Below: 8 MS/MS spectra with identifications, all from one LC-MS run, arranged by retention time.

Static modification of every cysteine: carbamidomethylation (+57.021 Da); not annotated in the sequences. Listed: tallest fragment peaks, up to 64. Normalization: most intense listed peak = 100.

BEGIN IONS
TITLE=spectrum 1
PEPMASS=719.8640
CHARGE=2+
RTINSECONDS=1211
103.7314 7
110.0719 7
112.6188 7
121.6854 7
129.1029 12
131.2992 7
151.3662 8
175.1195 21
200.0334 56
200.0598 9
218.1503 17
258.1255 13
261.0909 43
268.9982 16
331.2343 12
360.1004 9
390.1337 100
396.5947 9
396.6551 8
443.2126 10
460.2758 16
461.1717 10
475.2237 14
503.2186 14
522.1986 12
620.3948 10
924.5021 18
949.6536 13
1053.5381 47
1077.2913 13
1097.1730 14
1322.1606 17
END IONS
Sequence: AWQEHNEQLKR
Confidence: probable, 90%
Calculated monoisotopic mass: 1437.7113 Da; Mass error: +1.5 ppm; Explained intensity: 21%; Cleavages seen: 4 of 10
Ion assignments: 1053.5381 y8, 175.1195 y1, 924.5021 y7, 503.2186 b8-H2O++, 258.1255 b2, 110.0719 immonium H

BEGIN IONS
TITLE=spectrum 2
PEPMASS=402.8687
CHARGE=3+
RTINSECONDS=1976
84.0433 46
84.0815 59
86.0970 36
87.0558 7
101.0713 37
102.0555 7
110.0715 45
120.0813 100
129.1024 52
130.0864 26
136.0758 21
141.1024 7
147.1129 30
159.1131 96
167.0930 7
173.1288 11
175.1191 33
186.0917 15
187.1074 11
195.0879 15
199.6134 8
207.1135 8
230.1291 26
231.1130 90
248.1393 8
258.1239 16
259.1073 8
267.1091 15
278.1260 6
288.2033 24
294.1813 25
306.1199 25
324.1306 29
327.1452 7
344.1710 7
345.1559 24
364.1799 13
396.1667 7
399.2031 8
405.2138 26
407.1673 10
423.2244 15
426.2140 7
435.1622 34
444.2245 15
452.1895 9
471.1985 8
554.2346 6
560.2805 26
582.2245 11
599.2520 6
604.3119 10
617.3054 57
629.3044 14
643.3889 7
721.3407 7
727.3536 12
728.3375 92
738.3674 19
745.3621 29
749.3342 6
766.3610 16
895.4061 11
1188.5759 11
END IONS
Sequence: QFSVQGHEFK
Confidence: secure, 99%
Calculated monoisotopic mass: 1205.5829 Da; Mass error: +1.1 ppm; Explained intensity: 69%; Cleavages seen: 6 of 9
Ion assignments: 120.0813 immonium F, 159.1131 int(SV-CO), 728.3375 y6-NH3, 84.0815 immonium K-NH3, 617.3054 y5, 129.1024 y1-H2O, 84.0433 immonium E-H2O, 110.0715 immonium H, 101.0713 a1, 147.1129 y1, 745.3621 y6, 324.1306 int(GHE), 560.2805 y4, 130.0864 y1-NH3, 405.2138 y3-H2O, 294.1813 y2, 306.1199 int(GHE-H2O), 345.1559 b3-H2O, 258.1239 b2-H2O, 766.3610 b7-H2O, 423.2244 y3, 267.1091 int(HE), 195.0879 int(GH), 444.2245 b4-H2O, 629.3044 b6-H2O, 364.1799 y6-H2O++, 727.3536 y6-H2O, 187.1074 int(SV), 895.4061 b8-H2O, 452.1895 int(QGHE), 471.1985 int(GHEF), 259.1073 b2-NH3, 248.1393 a2, 102.0555 immonium E, 167.0930 int(GH-CO)

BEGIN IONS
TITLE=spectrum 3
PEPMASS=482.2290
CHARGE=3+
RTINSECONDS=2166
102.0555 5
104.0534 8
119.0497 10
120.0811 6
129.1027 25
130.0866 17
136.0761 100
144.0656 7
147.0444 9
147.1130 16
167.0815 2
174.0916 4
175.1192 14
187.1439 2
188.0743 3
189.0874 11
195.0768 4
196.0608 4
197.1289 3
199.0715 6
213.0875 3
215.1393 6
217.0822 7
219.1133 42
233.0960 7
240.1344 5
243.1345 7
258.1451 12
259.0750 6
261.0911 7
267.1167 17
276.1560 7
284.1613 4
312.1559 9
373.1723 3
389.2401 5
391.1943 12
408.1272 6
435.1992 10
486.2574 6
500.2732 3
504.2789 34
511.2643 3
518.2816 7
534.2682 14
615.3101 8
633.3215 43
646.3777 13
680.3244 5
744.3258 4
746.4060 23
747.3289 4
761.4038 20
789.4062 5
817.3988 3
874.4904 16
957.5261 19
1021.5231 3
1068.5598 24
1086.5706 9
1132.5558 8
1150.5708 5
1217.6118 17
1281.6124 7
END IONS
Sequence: YMEM[Oxidation]IDKEIEK
Confidence: secure, 99%
Calculated monoisotopic mass: 1443.6626 Da; Mass error: +1.8 ppm; Explained intensity: 49%; Cleavages seen: 10 of 10
Ion assignments: 136.0761 immonium Y, 129.1027 y1-H2O, 761.4038 y6, 957.5261 y8-CH4SO, 267.1167 a2, 1217.6118 y10-CH4SO, 130.0866 y1-NH3, 874.4904 y7, 147.1130 y1, 646.3777 y5, 258.1451 y2-H2O, 1086.5706 y9-CH4SO, 104.0534 immonium M, 1132.5558 y9-H2O, 518.2816 y4, 1281.6124 y10, 276.1560 y2, 408.1272 int(MEM[Oxidation]), 486.2574 int(IDKE), 102.0555 immonium E, 1150.5708 y9, 389.2401 y3, 500.2732 y4-H2O, 1021.5231 y8, 511.2643 y8++, 373.1723 int(DKE)

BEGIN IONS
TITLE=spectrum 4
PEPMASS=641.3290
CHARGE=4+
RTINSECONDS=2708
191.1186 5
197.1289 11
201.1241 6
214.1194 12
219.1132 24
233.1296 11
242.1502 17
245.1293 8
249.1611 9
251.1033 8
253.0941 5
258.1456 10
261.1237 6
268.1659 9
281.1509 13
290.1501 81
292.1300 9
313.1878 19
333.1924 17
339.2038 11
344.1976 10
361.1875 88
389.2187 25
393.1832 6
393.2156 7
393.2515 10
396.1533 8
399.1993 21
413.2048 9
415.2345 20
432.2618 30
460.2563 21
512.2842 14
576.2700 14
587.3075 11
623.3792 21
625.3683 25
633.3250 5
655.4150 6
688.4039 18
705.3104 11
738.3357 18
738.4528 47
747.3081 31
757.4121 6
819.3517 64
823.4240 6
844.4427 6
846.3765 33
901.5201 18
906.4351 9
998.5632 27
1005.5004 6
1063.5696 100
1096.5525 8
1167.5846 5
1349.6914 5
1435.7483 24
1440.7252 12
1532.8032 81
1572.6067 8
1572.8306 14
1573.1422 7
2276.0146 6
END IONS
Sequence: EHGPYYVIAPGIAMPHARPETGAK
Confidence: probable, 90%
Calculated monoisotopic mass: 2561.2849 Da; Mass error: +0.8 ppm; Explained intensity: 29%; Cleavages seen: 7 of 23
Ion assignments: 1063.5696 y10, 1532.8032 y15, 846.3765 b7, 747.3081 b6, 1435.7483 y14, 415.2345 y8++, 242.1502 int(GIA), 339.2038 int(IAPG), 258.1456 y3-NH3, 268.1659 int(PGI), 201.1241 y2-NH3, 633.3250 y12++

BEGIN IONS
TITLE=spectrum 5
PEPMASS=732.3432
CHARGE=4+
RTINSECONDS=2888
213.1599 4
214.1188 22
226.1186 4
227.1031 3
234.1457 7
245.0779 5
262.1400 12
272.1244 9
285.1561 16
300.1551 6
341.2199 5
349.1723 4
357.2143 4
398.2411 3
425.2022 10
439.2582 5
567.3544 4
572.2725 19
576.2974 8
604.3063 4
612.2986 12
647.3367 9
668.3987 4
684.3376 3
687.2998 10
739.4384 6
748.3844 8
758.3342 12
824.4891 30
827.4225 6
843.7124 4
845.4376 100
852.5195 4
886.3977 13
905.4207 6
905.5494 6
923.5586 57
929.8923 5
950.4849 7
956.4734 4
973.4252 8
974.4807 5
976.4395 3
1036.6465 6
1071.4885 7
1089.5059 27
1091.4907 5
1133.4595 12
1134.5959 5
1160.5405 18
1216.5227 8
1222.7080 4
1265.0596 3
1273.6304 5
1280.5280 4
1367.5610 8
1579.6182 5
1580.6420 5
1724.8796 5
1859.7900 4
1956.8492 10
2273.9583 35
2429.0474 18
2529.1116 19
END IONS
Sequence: NVAIVGVGSQERHPDSFCSGAADFYDK
Confidence: secure, 99%
Calculated monoisotopic mass: 2925.3352 Da; Mass error: +2.9 ppm; Explained intensity: 31%; Cleavages seen: 14 of 26
Ion assignments: 2273.9583 y20, 214.1188 b2, 572.2725 y4, 2529.1116 y23, 285.1561 b3, 886.3977 y8, 1133.4595 y10, 262.1400 y2, 758.3342 y6, 425.2022 y3, 687.2998 y5, 973.4252 y9, 1367.5610 y12, 341.2199 int(AIVG), 1280.5280 y11, 843.7124 y23+++, 1265.0596 y23++, 398.2411 b4

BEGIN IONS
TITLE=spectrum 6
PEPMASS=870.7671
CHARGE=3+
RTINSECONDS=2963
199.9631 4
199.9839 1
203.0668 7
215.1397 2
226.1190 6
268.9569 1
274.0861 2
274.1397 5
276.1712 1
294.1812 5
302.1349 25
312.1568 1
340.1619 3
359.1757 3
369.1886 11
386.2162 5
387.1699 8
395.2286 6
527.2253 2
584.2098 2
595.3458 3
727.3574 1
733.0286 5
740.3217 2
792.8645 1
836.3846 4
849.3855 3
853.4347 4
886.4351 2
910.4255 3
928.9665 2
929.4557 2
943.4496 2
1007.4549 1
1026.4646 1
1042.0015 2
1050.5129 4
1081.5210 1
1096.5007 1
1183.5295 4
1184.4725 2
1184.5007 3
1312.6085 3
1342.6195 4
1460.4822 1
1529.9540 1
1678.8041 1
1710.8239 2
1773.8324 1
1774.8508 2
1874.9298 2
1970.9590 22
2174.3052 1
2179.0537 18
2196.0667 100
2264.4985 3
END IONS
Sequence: SDVLPQNFQNRPASSDSTASLTFK
Confidence: probable, 90%
Calculated monoisotopic mass: 2609.2722 Da; Mass error: +2.8 ppm; Explained intensity: 65%; Cleavages seen: 8 of 23
Ion assignments: 2196.0667 y20, 302.1349 b3, 1970.9590 y18, 2179.0537 y20-NH3, 203.0668 b2, 395.2286 y3, 226.1190 int(PQ), 294.1812 y2, 274.1397 a3, 340.1619 int(PQN), 595.3458 y5, 928.9665 y17++, 215.1397 int(LT), 276.1712 y2-H2O

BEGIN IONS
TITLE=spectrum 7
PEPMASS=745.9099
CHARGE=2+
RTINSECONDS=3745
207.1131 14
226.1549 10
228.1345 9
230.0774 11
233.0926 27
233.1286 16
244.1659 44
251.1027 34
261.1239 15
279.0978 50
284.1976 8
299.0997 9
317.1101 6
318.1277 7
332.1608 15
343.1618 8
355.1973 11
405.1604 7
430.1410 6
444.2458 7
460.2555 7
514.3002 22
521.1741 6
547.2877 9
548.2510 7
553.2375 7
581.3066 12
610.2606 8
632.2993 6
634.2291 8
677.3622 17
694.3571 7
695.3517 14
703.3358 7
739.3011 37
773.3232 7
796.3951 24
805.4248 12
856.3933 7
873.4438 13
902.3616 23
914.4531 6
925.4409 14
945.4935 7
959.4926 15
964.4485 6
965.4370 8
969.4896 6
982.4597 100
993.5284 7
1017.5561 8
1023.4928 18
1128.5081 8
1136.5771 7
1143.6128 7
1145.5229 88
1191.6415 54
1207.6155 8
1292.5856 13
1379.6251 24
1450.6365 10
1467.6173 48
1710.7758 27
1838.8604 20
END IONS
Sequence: LAVAINTFLEPM[Oxidation]R
Confidence: probable, 90%
Calculated monoisotopic mass: 1489.7963 Da; Mass error: +6.0 ppm; Explained intensity: 7%; Cleavages seen: 4 of 12
Ion assignments: 1023.4928 y8, 959.4926 y8-CH4SO, 284.1976 b3, 1207.6155 y10, 1143.6128 y10-CH4SO, 548.2510 y4, 1136.5771 y9
Probably mixed in: YDINDSMWLKPYASFYGETNHAEPK [z=4] - 244.1659 y2, 279.0978 b2, 444.2458 y4, 581.3066 y5, 695.3517 y6, 796.3951 y7, 925.4409 y8, 982.4597 y9, 1145.5229 y10, 1292.5856 y11, 1379.6251 y12, 1710.7758 y15

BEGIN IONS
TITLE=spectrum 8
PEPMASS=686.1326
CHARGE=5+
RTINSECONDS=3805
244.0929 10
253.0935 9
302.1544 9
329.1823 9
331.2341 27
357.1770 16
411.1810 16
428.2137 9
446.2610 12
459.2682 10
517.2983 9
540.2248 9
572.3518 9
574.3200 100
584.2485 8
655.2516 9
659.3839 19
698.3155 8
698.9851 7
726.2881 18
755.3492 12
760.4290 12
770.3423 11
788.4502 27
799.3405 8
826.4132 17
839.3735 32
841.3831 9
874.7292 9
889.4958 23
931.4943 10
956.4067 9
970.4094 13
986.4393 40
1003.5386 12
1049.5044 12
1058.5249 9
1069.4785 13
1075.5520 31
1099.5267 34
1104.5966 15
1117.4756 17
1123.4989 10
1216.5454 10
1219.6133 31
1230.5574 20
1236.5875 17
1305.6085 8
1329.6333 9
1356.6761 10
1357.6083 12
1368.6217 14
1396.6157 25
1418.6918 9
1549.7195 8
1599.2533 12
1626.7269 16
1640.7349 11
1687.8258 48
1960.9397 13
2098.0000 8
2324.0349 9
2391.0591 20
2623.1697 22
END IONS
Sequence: VMAMAHEDAIFLHCLPSFHDTNTTIGADIAK
Confidence: secure, 99%
Calculated monoisotopic mass: 3425.6207 Da; Mass error: +1.7 ppm; Explained intensity: 45%; Cleavages seen: 18 of 30
Ion assignments: 574.3200 y6, 1687.8258 y16, 1219.6133 y12, 331.2341 y3, 788.4502 y8, 889.4958 y9, 357.1770 int(IGAD), 1626.7269 b14, 411.1810 int(LHC), 1104.5966 y11, 1960.9397 y18, 1069.4785 b10, 1003.5386 y10, 446.2610 y4, 1049.5044 y19++, 244.0929 int(GAD), 1356.6761 y13, 1216.5454 b11, 302.1544 b3, 1329.6333 b12, 517.2983 y5, 956.4067 b9, 253.0935 int(HD), 2098.0000 y19, 584.2485 int(PSFHD)

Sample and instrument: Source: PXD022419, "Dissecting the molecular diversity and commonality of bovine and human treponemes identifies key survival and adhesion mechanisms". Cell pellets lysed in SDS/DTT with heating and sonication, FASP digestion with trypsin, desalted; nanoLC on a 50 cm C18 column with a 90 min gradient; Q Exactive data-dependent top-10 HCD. The sample: organism: Treponema phagedenis; material: cell pellet. Enzymatic digestion was performed using trypsin. Spectra were acquired on Q Exactive.